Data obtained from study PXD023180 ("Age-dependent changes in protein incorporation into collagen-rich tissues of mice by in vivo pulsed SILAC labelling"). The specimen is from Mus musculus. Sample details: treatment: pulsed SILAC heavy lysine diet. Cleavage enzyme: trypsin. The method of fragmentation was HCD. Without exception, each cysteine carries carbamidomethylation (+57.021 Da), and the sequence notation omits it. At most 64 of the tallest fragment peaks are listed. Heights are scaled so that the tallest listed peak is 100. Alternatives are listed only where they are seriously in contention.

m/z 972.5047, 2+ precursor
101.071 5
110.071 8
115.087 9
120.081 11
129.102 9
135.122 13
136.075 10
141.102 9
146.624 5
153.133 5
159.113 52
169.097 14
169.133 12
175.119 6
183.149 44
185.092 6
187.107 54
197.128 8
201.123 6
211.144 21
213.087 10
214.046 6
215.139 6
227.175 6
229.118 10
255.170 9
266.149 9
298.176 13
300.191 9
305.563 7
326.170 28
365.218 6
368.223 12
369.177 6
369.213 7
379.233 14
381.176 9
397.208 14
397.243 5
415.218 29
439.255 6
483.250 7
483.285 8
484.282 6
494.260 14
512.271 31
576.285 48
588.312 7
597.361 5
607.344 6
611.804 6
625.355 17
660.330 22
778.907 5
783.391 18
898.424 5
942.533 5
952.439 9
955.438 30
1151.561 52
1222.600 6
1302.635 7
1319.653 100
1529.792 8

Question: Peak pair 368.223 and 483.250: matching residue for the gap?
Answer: Difference 115.027, in line with aspartate (D) (residue mass 115.027).

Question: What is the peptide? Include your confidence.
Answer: SVIDPIPAPVGDSNVDSGAK[+6.0201], probability 0.99

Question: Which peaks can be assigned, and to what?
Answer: [(153.133, "y1"), (368.223, "y4"), (483.250, "y5"), (783.391, "y8"), (898.424, "y9"), (955.438, "y10"), (1151.561, "y12"), (576.285, "y12(2+)"), (1222.600, "y13"), (611.804, "y13(2+)"), (1319.653, "y14"), (660.330, "y14(2+)"), (1529.792, "y16"), (187.107, "b2"), (300.191, "b3"), (415.218, "b4"), (512.271, "b5"), (625.355, "b6"), (135.122, "y1-H2O"), (1302.635, "y14-NH3"), (169.097, "b2-H2O"), (397.208, "b4-H2O"), (494.260, "b5-H2O"), (607.344, "b6-H2O"), (159.113, "a2"), (597.361, "a6"), (169.133, "int PV-CO"), (183.149, "int PI-CO"), (185.092, "int DP-CO"), (197.128, "int PV"), (201.123, "int ID-CO"), (211.144, "int PI"), (213.087, "int DP"), (229.118, "int ID"), (266.149, "int PAP"), (326.170, "int IDP"), (365.218, "int PAPV"), (369.177, "int PVGD"), (379.233, "int PIPA"), (439.255, "int IDPI")]

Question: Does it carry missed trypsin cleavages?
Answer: No.

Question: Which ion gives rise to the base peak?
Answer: m/z 1319.653 is y14: the last 14 residues (PAPVGDSNVDSGAK), charge 1+.

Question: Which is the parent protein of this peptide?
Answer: Serine/threonine-protein kinase PAK 2 (Pak2, Q8CIN4), residues 197 to 216.